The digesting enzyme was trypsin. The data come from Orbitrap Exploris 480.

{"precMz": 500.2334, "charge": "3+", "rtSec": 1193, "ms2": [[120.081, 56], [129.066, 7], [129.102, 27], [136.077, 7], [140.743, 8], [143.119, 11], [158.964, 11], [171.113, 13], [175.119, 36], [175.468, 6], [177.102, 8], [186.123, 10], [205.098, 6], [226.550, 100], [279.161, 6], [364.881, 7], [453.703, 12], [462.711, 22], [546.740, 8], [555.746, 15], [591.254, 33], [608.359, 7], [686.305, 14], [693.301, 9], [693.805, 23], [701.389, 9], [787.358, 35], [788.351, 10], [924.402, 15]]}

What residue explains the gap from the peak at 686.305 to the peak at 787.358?
The spacing of 101.053 matches threonine (T), whose residue mass is 101.048.

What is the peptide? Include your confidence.
LGFAGEHTEMNHR - 0.99

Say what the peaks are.
120.081 → Imm-F
129.066 → int AG
143.119 → a2
171.113 → b2
175.119 → y1
205.098 → y3-NH3++
453.703 → y7-H2O++
462.711 → y7++
546.740 → y9-H2O++
555.746 → y9++
591.254 → y10++
686.305 → y5
693.301 → y12++
787.358 → y6
924.402 → y7

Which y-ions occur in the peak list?
y1, y5, y6, y7, y9, y10 and y12.